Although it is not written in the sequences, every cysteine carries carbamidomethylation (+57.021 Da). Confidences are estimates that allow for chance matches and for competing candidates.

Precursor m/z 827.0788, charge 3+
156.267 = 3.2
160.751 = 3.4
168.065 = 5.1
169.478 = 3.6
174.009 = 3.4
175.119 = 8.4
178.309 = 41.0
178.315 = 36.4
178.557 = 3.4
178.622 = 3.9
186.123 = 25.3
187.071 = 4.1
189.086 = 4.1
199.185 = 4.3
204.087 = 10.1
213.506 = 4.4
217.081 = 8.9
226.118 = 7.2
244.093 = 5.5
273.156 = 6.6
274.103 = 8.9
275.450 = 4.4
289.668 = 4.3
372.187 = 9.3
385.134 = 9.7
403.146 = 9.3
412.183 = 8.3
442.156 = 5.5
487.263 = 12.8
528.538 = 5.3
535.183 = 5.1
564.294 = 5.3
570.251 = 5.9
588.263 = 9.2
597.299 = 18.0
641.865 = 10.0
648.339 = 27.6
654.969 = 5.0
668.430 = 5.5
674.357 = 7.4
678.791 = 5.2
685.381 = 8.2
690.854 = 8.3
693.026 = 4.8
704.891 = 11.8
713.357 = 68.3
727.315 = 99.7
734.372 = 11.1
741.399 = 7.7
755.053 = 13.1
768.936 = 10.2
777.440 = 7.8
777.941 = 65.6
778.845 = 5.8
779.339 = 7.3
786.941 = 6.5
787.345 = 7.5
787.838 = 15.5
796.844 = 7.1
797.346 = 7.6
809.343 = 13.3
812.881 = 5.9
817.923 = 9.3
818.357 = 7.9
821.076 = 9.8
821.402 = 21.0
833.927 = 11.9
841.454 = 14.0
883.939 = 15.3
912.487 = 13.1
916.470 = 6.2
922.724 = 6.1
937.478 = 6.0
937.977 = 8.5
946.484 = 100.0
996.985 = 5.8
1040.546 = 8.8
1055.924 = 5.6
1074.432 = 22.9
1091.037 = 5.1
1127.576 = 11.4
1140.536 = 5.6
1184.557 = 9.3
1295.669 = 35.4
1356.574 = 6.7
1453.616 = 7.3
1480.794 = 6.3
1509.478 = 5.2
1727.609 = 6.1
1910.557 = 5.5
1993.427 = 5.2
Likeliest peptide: SEGEGKPQGEGKPASQAKPESQPR
How sure: confident, 99%
Other contenders: n/a
PTMs: none | Calculated mass: 2478.2099 Da | Error: +1.9 ppm | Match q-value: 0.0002 | Source protein: Transcription elongation factor A protein-like 3 (TCEAL3, Q969E4) | Residues: 72-95 | Species: Homo sapiens | Neutral mass: 2478.215 Da | Stretches of unproven order: S1-E2, G5-K6, P7-Q8, G9-E10, G11-K12, P13-A14, P19-E20, S21-P23
Peak labels:
175.119 y1+
186.123 internal GK
187.071 internal EG
189.086 a2+
217.081 b2+
226.118 internal PQ
244.093 internal GEG
274.103 b3+
372.187 internal GEGK
385.134 b4-H2O+
403.146 b4+
412.183 internal PQGE
442.156 b5-H2O+
487.263 y4+
564.294 y10++
570.251 b6-H2O+
588.263 b6+
597.299 internal PQGEGK
648.339 y12++
713.357 y6+
755.053 y22+++
821.076 precursor-H2O+++
821.402 precursor-NH3+++
833.927 y16++
841.454 y7+
883.939 b18++
912.487 y8+
937.478 y18-H2O++
937.977 y18-NH3++
946.484 y18++
996.985 b20++
1040.546 y9+
1127.576 y10+
1184.557 b12+
1295.669 y12+
1480.794 y14+

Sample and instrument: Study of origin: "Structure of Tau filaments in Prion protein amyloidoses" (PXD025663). Species: Homo sapiens. Recorded for this sample: material: frontal cortex; clinical group: Alzheimer disease; extract: sarkosyl-insoluble Tau fraction. Proteolysis was carried out with trypsin. For these measurements the instrument was Orbitrap Fusion Lumos and fragmentation was done by HCD.